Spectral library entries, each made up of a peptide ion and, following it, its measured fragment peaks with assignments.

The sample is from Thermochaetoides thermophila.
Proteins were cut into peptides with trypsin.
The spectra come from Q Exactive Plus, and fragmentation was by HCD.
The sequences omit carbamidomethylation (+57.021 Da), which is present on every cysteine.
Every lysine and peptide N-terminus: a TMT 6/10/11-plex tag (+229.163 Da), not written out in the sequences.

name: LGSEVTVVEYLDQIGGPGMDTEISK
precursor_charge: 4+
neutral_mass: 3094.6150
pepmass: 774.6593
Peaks
[136.075]=0.21 = Imm-Y,
[155.081]=0.04 = int GP,
[172.108]=0.03,
[173.462]=0.03,
[173.472]=0.03,
[197.128]=0.02,
[201.123]=0.03 = int VT,
[212.102]=0.02 = int GGP,
[229.118]=0.11 = int EV,
[230.170]=0.06 = whole tag,
[231.097]=0.03 = int TE,
[244.092]=0.08 = int DQ,
[249.159]=0.03 = int YL-CO,
[265.118]=0.02 = int EY-CO,
[267.144]=0.03,
[269.123]=0.03 = int GGPG,
[277.154]=0.04 = int YL,
[286.122]=0.02 = int PGM,
[288.699]=0.02 = y3^2,
[293.112]=0.03 = int EY,
[312.154]=0.02,
[324.166]=0.06,
[328.113]=0.02,
[328.185]=0.02 = int VVE,
[357.176]=0.06 = int LDQ,
[375.272]=0.02,
[376.275]=0.27 = y1,
[388.185]=0.02,
[392.181]=0.08 = int VEY,
[399.730]=0.18,
[400.164]=0.05,
[401.147]=0.15 = int PGMD,
[408.736]=0.09,
[448.764]=0.02,
[449.265]=0.30,
[458.170]=0.04,
[458.270]=0.15,
[462.304]=0.05,
[463.307]=1.00 = y2,
[484.185]=0.03,
[487.307]=0.02 = b3,
[493.238]=0.02,
[502.193]=0.02 = int PGMDT,
[507.804]=0.27,
[515.190]=0.04,
[520.240]=0.04 = int YLDQ,
[521.222]=0.02 = int EYLD,
[572.326]=0.18,
[575.388]=0.03,
[576.391]=0.56 = y3,
[594.809]=0.05 = y9-H2O^2,
[603.815]=0.14 = y9^2,
[613.229]=0.03,
[616.240]=0.03,
[616.349]=0.13 = b4,
[620.292]=0.02,
[623.322]=0.02 = y10-H2O^2,
[631.235]=0.04 = int PGMDTE,
[632.325]=0.06 = y10^2,
[649.283]=0.02,
[651.830]=0.03 = y11-H2O^2,
[653.857]=0.08,
[660.836]=0.03 = y11^2,
[670.249]=0.02,
[687.424]=0.04 = y4-H2O,
[688.257]=0.02,
[705.434]=0.22 = y4,
[710.399]=0.02,
[715.418]=0.19 = b5,
[717.377]=0.02 = y12^2,
[727.270]=0.03,
[745.281]=0.03,
[748.351]=0.02,
[772.448]=0.02,
[788.473]=0.02 = y5-H2O,
[797.456]=0.02,
[798.455]=0.23 = b6-H2O,
[806.481]=0.20 = y5,
[816.466]=0.34 = b6,
[840.355]=0.02,
[858.364]=0.02,
[879.479]=0.02,
[887.544]=0.02 = a7,
[888.477]=0.04,
[897.523]=0.09 = b7-H2O,
[903.497]=0.05 = y6-H2O,
[914.527]=0.02,
[915.534]=0.49 = b7,
[921.508]=0.23 = y6,
[1014.602]=0.28 = b8,
[1052.547]=0.05 = y7,
[1109.569]=0.04 = y8,
[1142.642]=0.03,
[1143.644]=0.48 = b9,
[1206.621]=0.06 = y9,
[1263.644]=0.03 = y10,
[1306.707]=0.12 = b10,
[1320.664]=0.10 = y11,
[1419.794]=0.04 = b11,
[1534.814]=0.04 = b12
END
Certainty: firm

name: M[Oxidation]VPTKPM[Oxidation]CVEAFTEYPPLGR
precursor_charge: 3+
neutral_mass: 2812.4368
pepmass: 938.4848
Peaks
[101.942]=0.03,
[173.464]=0.05,
[173.473]=0.02,
[175.118]=0.05 = y1,
[230.169]=0.13 = whole tag,
[232.139]=0.02 = y2,
[260.203]=0.02,
[285.211]=0.03,
[301.242]=0.02,
[313.206]=0.07,
[358.264]=0.14,
[377.205]=0.09 = b1,
[384.279]=0.04,
[412.274]=0.11 = b2-CH4SO,
[442.277]=0.03 = y4,
[448.277]=0.04 = a2,
[462.307]=0.02,
[470.322]=0.03,
[476.273]=0.07 = b2,
[479.296]=0.03,
[484.320]=0.11,
[516.318]=0.06 = b5^2,
[522.302]=0.06 = y5-NH3,
[539.328]=0.17 = y5,
[556.364]=0.03 = int PTK,
[606.363]=0.02,
[610.377]=0.02 = b4-CH4SO,
[614.877]=0.02,
[654.380]=0.02,
[686.375]=0.04,
[702.392]=0.14 = y6,
[703.911]=0.04,
[721.918]=0.03,
[735.911]=0.03,
[768.435]=0.06,
[800.433]=0.06,
[803.951]=0.05,
[831.435]=0.03 = y7,
[832.433]=0.03 = b10^2,
[835.951]=0.06,
[856.812]=0.07,
[867.471]=0.08,
[867.955]=0.02 = b11^2,
[873.475]=0.02,
[877.485]=0.02,
[878.144]=0.02,
[878.485]=0.05,
[881.148]=0.03,
[888.798]=0.02,
[889.817]=0.05,
[895.488]=0.08,
[895.819]=1.00,
[903.146]=0.02,
[909.484]=0.02,
[909.988]=0.03,
[911.147]=0.03,
[912.145]=0.05,
[916.818]=0.05,
[917.151]=0.90 = parent-CH4SO^3,
[932.481]=0.06 = y8,
[941.485]=0.02 = b12^2,
[941.991]=0.03 = b12^2+i,
[960.512]=0.03,
[967.633]=0.02 = b5-CH4SO,
[983.520]=0.02,
[992.533]=0.08,
[1015.527]=0.03,
[1024.528]=0.06,
[1038.540]=0.06 = y16-CH4SO^2,
[1056.530]=0.03 = b14^2,
[1057.528]=0.03,
[1070.538]=0.03 = y16^2,
[1074.064]=0.04,
[1079.552]=0.07 = y9,
[1089.568]=0.02,
[1106.064]=0.05,
[1116.570]=0.03,
[1137.089]=0.03,
[1137.590]=0.23 = y18-CH4SO^2,
[1150.587]=0.10 = y10,
[1169.589]=0.09 = y18^2,
[1187.119]=0.05 = y19-CH4SO^2,
[1219.126]=0.02 = y19^2,
[1219.619]=0.04 = y19^2+i,
[1228.639]=0.03,
[1256.658]=0.02,
[1260.643]=0.03,
[1261.630]=0.02 = y11-H2O,
[1264.160]=0.03,
[1264.662]=0.09,
[1265.161]=0.16,
[1279.630]=0.07 = y11,
[1289.160]=0.02,
[1296.659]=0.09,
[1328.664]=0.03,
[1378.699]=0.03 = y12,
[1379.696]=0.03 = y12+i,
[1538.730]=0.03 = y13,
[1718.822]=0.07 = y15-CH4SO,
[1782.820]=0.02 = y15
END
Certainty: firm

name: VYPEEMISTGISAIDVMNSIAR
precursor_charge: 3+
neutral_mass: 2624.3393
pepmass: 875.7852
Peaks
[104.053]=0.13 = Imm-M,
[108.719]=0.02,
[120.080]=0.02,
[136.075]=0.02 = Imm-Y,
[143.117]=0.03,
[159.076]=0.03 = int TG,
[171.075]=0.03,
[173.461]=0.02,
[173.470]=0.08,
[175.119]=0.08 = y1,
[183.112]=0.02 = int IS-H2O,
[201.123]=0.04 = int IS,
[217.135]=0.02,
[228.097]=0.05,
[230.169]=0.05 = whole tag,
[240.133]=0.02 = int GIS-H2O,
[246.155]=0.06 = y2,
[258.143]=0.02 = int GIS,
[266.149]=0.02,
[272.159]=0.02 = int TGI,
[295.178]=0.03,
[300.153]=0.02 = int AID,
[301.241]=0.02 = a1,
[314.153]=0.04,
[329.237]=0.06 = b1,
[331.197]=0.02,
[341.180]=0.04,
[356.143]=0.02 = int PEE,
[359.191]=0.03 = int ISTG,
[359.240]=0.02 = y3,
[376.275]=0.04,
[387.186]=0.02 = int SAID,
[424.223]=0.09,
[428.211]=0.02,
[446.271]=0.04 = y4,
[463.306]=0.05,
[481.241]=0.02,
[486.255]=0.02,
[489.742]=0.10,
[492.300]=0.19 = b2,
[532.307]=0.02,
[543.285]=0.02 = y5-NH3,
[546.284]=0.12,
[560.314]=0.11 = y5,
[562.375]=0.03,
[567.823]=0.02,
[580.796]=0.04,
[587.369]=0.04,
[589.801]=0.09,
[600.392]=0.10,
[622.313]=0.11,
[627.312]=0.04,
[631.316]=0.02,
[631.819]=0.03,
[633.412]=0.03,
[636.826]=0.03 = y12-NH3^2,
[650.823]=0.03,
[659.829]=0.15,
[674.329]=0.02 = y6-NH3,
[680.352]=0.02,
[688.890]=0.02,
[691.353]=0.20 = y6,
[718.396]=0.15 = b4,
[770.531]=0.02,
[790.422]=0.31 = y7,
[819.442]=0.04 = a5,
[829.422]=0.02 = b5-H2O,
[846.433]=0.03,
[847.437]=0.96 = b5,
[887.444]=0.02 = y8-H2O,
[888.429]=0.03 = y8-NH3,
[905.448]=0.50 = y8,
[950.482]=0.06 = a6,
[960.466]=0.04 = b6-H2O,
[977.478]=0.05,
[978.478]=1.00 = b6,
[1006.595]=0.02,
[1018.533]=0.41 = y9,
[1063.576]=0.05,
[1065.570]=0.02,
[1089.569]=0.36 = y10,
[1091.563]=0.40 = b7,
[1158.587]=0.03 = y11-H2O,
[1159.581]=0.04 = y11-NH3,
[1160.582]=0.09 = b8-H2O,
[1161.612]=0.06,
[1162.637]=0.03,
[1176.600]=0.68 = y11,
[1235.620]=0.02,
[1261.632]=0.02 = b9-H2O,
[1262.635]=0.03 = b9-H2O+i,
[1279.643]=0.03 = b9,
[1289.685]=0.12 = y12,
[1318.645]=0.05 = b10-H2O,
[1336.661]=0.15 = b10,
[1346.707]=0.19 = y13,
[1447.751]=0.04 = y14,
[1449.751]=0.03 = b11,
[1498.758]=0.03,
[1534.780]=0.07 = y15
END
Certainty: firm

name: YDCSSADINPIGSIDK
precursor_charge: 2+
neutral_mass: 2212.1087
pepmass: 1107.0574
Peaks
[123.006]=0.06,
[123.011]=0.04,
[123.062]=0.06,
[123.067]=0.04,
[123.118]=0.04,
[136.075]=0.05 = Imm-Y,
[138.054]=0.06,
[142.926]=0.04,
[173.149]=0.04,
[173.465]=0.47,
[173.474]=0.06,
[175.155]=0.04,
[176.159]=0.04,
[188.159]=0.04,
[204.086]=0.05,
[206.305]=0.04,
[230.169]=0.65 = whole tag,
[248.180]=0.19,
[325.436]=0.03,
[348.226]=0.04,
[365.236]=0.08 = a1,
[376.274]=0.83 = y1,
[392.221]=0.04,
[393.232]=0.14 = b1,
[397.307]=0.03,
[397.431]=0.03,
[397.461]=0.05,
[397.489]=0.04,
[445.541]=0.04,
[491.301]=0.22 = y2,
[508.258]=0.35 = b2,
[520.841]=0.04,
[531.267]=0.04,
[553.846]=0.04,
[571.761]=0.03,
[603.396]=0.04,
[604.385]=0.11 = y3,
[640.293]=0.07 = a3,
[668.290]=0.11 = b3,
[670.286]=0.04,
[679.335]=0.05,
[680.241]=0.04,
[691.418]=0.15 = y4,
[716.632]=0.03,
[727.328]=0.05 = a4,
[748.438]=0.54 = y5,
[755.319]=0.18 = b4,
[797.960]=0.03,
[814.358]=0.06 = a5,
[824.335]=0.04 = b5-H2O,
[842.354]=0.13 = b5,
[847.420]=0.03,
[861.516]=0.04 = y6,
[885.395]=0.07 = a6,
[891.215]=0.04,
[913.388]=0.17 = b6,
[958.575]=0.64 = y7,
[976.497]=0.04,
[1019.986]=0.03,
[1028.416]=1.00 = b7,
[1053.206]=0.04,
[1055.596]=0.06 = y8-NH3,
[1062.562]=0.04,
[1067.613]=0.04,
[1072.617]=0.28 = y8,
[1098.051]=0.13 = parent-H2O^2,
[1098.549]=0.26 = parent-NH3^2,
[1113.508]=0.04 = a8,
[1134.737]=0.03,
[1141.501]=0.21 = b8,
[1185.703]=0.17 = y9,
[1227.547]=0.06 = a9,
[1230.712]=0.04,
[1249.814]=0.04,
[1255.543]=0.57 = b9,
[1300.715]=0.07 = y10,
[1302.720]=0.04,
[1308.007]=0.04,
[1309.152]=0.03,
[1316.367]=0.04,
[1352.594]=0.05 = b10,
[1371.769]=0.06 = y11,
[1413.920]=0.04,
[1438.702]=0.04,
[1458.799]=0.07 = y12,
[1465.664]=0.08 = b11,
[1466.689]=0.07,
[1476.412]=0.03,
[1522.697]=0.05 = b12,
[1524.049]=0.03,
[1591.685]=0.04,
[1609.711]=0.04,
[1705.845]=0.07 = y14,
[1837.828]=0.06 = b15,
[1841.396]=0.04,
[1853.655]=0.04,
[1858.361]=0.04,
[1881.750]=0.04,
[1931.713]=0.11,
[1935.852]=0.04
END
Certainty: firm